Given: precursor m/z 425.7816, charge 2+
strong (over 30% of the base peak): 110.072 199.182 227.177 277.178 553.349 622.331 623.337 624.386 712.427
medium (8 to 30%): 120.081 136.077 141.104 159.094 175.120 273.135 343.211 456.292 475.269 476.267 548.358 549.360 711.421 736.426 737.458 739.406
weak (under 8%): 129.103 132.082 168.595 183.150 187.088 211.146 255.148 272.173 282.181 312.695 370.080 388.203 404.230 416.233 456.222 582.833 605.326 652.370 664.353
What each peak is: 175.120 [y1+]; 272.173 [y2+]; 343.211 [y3+]; 456.292 [y4+]; 553.349 [y5+]; 277.178 [y5++]; 624.386 [y6+]; 312.695 [y6++]; 227.177 [b2+]; 255.148 [y2-NH3+]; 199.182 [a2+]; 183.150 [internal PL-CO]; 211.146 [internal PL]; 282.181 [internal LAP]
Assignment: LLAPLAPR
Certainty: high
Elemental formula: C40H71N11O9

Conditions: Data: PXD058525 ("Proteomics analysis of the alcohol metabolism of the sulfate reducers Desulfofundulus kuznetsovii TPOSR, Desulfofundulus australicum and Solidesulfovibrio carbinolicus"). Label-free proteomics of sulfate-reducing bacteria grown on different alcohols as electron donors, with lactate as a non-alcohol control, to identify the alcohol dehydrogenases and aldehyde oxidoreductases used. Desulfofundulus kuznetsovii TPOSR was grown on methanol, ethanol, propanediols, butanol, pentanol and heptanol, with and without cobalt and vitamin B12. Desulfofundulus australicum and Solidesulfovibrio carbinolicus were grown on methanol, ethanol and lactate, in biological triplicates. Recorded for this sample: material: cells; genotype: wild type; treatment: electron donor: ethanol; dose: 20 mM; medium: sulfate basal medium with cobalt and vitamin B12; time: mid-exponential phase. Proteolytic enzyme: trypsin. Mass spectrometer: Orbitrap Exploris 480. Fragmentation method: HCD.